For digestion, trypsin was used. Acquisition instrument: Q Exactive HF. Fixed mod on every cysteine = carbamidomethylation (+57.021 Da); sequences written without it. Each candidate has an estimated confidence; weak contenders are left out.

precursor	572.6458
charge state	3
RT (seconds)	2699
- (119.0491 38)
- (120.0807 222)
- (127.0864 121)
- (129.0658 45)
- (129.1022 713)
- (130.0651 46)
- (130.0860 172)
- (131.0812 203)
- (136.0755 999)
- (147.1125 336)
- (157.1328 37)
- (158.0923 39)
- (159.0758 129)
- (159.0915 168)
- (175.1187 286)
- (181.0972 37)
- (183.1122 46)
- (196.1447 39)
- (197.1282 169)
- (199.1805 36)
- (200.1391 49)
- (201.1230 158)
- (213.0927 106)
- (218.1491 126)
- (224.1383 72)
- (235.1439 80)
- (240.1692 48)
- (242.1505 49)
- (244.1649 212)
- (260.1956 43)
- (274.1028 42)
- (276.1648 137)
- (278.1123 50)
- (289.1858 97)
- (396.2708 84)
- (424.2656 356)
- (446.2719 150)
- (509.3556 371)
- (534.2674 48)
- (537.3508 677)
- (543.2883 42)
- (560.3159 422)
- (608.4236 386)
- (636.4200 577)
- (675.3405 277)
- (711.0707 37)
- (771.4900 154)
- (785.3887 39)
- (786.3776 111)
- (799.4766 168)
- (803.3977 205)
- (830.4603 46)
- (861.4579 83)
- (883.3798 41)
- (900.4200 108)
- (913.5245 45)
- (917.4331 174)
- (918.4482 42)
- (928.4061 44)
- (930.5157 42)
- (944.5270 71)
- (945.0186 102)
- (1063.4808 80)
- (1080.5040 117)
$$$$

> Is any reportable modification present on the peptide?
The answer is no.

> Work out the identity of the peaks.
- y1+, 175.12
- y2+, 276.16
- y4+, 446.27
- y5+, 560.32
- y6+, 675.34
- y7+, 803.40
- y8+, 917.43
- y9+, 1080.50
- b4+, 424.27
- b5+, 537.35
- b6+, 636.42
- b7+, 799.48
- b8+, 913.52
- y1-NH3+, 158.09
- y5-NH3+, 543.29
- y7-H2O+, 785.39
- y7-NH3+, 786.38
- y8-NH3+, 900.42
- y9-NH3+, 1063.48
- a4+, 396.27
- a5+, 509.36
- a6+, 608.42
- a7+, 771.49
- int(YN), 278.11
- imm(Y), 136.08

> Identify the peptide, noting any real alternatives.
RGPLIVYNQDNGLTR (near certain)

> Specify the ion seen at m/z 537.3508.
The ion observed at m/z 537.3508 is b5+. It represents the first 5 residues (RGPLI), charge 1+.

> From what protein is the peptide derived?
Large ribosomal subunit protein uL4 C-terminal domain-containing protein (DPMN_106586, A0A9D4QJX5), residues 203 to 217.

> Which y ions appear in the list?
y1, y2, y4, y5, y6, y7, y8 and y9.